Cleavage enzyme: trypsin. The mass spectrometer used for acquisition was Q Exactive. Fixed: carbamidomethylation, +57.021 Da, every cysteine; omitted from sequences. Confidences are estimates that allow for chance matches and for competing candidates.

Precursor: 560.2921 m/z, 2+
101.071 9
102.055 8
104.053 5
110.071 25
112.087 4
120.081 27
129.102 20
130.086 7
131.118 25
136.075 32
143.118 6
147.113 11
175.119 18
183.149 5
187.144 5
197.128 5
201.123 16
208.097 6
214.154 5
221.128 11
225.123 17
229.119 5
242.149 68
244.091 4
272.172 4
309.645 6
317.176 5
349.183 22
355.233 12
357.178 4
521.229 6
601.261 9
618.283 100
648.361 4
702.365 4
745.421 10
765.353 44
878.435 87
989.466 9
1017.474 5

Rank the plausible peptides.
LQLFPGDSSR, 0.99

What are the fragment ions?
175.119 → y1 +R
349.183 → y3 +SS
521.229 → y5 +GD
618.283 → y6 +P
309.645 → y6^2
765.353 → y7 +F
878.435 → y8 +L
242.149 → b2 +LQ
355.233 → b3 +L
601.261 → y6-17
989.466 → y9-17
225.123 → b2-17
214.154 → a2
101.071 → Q immonium
112.087 → R-17 immonium
120.081 → F immonium

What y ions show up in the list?
y1, y3, y5, y6, y7 and y8.

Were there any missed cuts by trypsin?
None were missed.

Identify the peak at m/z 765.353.
m/z 765.353 is labelled y7, which refers to the last 7 residues (FPGDSSR), charge 1+.

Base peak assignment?
m/z 618.283 is y6: the last 6 residues (PGDSSR), charge 1+.